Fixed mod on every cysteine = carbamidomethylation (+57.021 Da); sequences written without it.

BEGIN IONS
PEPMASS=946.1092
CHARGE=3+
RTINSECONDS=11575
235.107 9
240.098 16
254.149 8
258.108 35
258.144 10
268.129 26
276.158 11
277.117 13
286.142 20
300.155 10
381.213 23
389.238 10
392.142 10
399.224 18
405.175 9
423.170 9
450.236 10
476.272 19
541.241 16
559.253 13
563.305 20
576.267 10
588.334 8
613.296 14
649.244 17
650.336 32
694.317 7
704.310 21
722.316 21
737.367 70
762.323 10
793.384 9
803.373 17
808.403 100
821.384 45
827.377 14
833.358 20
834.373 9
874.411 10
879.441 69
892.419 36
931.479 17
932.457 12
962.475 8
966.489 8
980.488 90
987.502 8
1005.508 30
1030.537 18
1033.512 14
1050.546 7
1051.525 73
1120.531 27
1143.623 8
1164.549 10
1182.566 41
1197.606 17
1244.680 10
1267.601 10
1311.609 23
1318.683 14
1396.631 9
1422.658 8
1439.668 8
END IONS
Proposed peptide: [Carbamyl]-EKLCYVALDFENEMATAASSSSLEK (favoured, 70%); EK[Carbamyl]LCYVALDFENEMATAASSSSLEK (outside chance, 25%)
The fragments leave the site open.
Neutral mass: 2835.306 Da
Peak assignments (first sequence): 258.144 = y2-H2O, 276.158 = y2, 277.117 = int. FE, 300.155 = int. ALD, 389.238 = y3, 392.142 = int. DFE, 399.224 = int. VALD, 423.170 = int. CYV, 476.272 = y4, 563.305 = y5, 650.336 = y6, 737.367 = y7, 808.403 = y8, 879.441 = y9, 962.475 = y10-H2O, 980.488 = y10, 1033.512 = y11-H2O, 1051.525 = y11, 1164.549 = y12-H2O, 1182.566 = y12, 1311.609 = y13

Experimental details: Taxon: Homo sapiens. Recorded for this sample: material: colon mucosal biopsy (sigmoid colon); clinical group: healthy; treatment: formalin-fixed paraffin-embedded; time: 0 min before stabilization; method: label-free nanoLC-MS/MS, Q Exactive Plus, positive HCD. Proteins were digested with trypsin. The data were collected using HCD fragmentation.